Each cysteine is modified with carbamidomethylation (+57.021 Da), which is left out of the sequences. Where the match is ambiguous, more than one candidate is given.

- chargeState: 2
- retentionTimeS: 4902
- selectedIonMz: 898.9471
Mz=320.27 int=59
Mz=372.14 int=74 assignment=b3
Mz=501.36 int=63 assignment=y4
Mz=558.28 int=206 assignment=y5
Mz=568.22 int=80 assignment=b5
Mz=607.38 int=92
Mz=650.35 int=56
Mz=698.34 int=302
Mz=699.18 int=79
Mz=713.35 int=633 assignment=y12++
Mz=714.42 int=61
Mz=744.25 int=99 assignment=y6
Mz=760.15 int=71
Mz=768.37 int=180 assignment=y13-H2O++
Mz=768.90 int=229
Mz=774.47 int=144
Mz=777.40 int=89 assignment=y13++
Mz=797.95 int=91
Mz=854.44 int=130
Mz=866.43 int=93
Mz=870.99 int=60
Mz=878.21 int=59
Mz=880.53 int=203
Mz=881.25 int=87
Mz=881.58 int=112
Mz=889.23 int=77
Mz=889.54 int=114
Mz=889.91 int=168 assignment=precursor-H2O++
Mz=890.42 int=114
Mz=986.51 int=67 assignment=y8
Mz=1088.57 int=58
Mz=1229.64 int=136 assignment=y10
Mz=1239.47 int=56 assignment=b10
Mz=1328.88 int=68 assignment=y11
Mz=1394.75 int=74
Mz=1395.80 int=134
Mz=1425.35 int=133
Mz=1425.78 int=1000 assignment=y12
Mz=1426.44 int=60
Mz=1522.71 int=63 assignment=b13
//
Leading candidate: GWQPVNEELWGPEKK
Assignment confidence: very strong, 99%
Explained intensity: 53%; Bond coverage: 9 of 14; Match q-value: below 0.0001; Protein match: Uncharacterized protein (AB1Y20_020492, A0AB34JZH5); Residues: 79-93

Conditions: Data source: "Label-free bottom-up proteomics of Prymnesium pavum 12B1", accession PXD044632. The sample comes from Prymnesium parvum. The sample: strain: 12B1; material: lyophilized cell pellet; extract: tryptic peptides (urea/SDS lysate). Digested with trypsin. Recorded with CID fragmentation (instrument: Orbitrap Fusion). Low-resolution MS/MS; allow 0.5 m/z on fragment masses.